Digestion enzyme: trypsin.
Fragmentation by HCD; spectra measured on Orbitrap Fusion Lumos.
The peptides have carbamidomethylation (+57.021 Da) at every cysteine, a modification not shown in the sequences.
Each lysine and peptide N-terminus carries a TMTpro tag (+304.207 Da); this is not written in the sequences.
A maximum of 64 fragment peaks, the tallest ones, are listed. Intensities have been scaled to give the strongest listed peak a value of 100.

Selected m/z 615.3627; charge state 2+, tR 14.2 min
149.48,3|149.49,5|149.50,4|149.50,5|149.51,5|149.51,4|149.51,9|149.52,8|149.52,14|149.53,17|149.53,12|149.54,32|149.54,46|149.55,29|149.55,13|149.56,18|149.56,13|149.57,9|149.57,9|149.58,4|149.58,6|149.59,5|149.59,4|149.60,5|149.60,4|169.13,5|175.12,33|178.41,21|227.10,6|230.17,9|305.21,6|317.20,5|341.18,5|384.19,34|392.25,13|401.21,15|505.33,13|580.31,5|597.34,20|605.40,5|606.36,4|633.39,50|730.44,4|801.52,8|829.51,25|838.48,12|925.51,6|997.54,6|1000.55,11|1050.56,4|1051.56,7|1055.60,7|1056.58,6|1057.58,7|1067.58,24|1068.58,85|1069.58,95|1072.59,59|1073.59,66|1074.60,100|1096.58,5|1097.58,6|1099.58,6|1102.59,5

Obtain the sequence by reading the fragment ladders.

With m/z 615.3627 and charge 2+, the precursor has a neutral mass of 1228.711 Da.

y ions read from the C-terminal end; the starting point is water plus a proton (19.018):
y1 175.12: +156.10 = R
y3 401.21: +226.09 = a mass that would fit E + P
y5 597.34: +196.13 = a mass that would fit P + V
y7 838.48: +241.14 = a mass that would fit L/I + Q
Remainder from the last y ion to MH+: 391.24 = S with the terminal +304.21

Beginning at a proton (1.007), read the b ions from the N-terminus:
b1 392.25: +391.24 = S with the terminal +304.21
b2 505.33: +113.08 = L/I
b3 633.39: +128.06 = Q
b4 730.44: +97.05 = P
b5 829.51: +99.07 = V
b7 1055.60: +226.09 = a mass that would fit E + P
Last b ion to MH+ minus water: 156.11 = R

That gives SLQPV[gap 226.09]R; these steps do not settle the rest. Mass does not tell L from I, so L stands for either.

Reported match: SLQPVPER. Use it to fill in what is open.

PE weighs 226.095, for the gap of 226.09.
The peptide's calculated mass is 1228.710 Da.

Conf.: confident
Fragment matches:
y1 175.12
y3 401.21
y5 597.34
y7 838.48
b1 392.25
b2 505.33
b3 633.39
b4 730.44
b5 829.51
b7 1055.60
y3-NH3 384.19
y5-NH3 580.31
a3 605.40
a5 801.52
precursor-H2O²⁺ 606.36
intact tag 305.21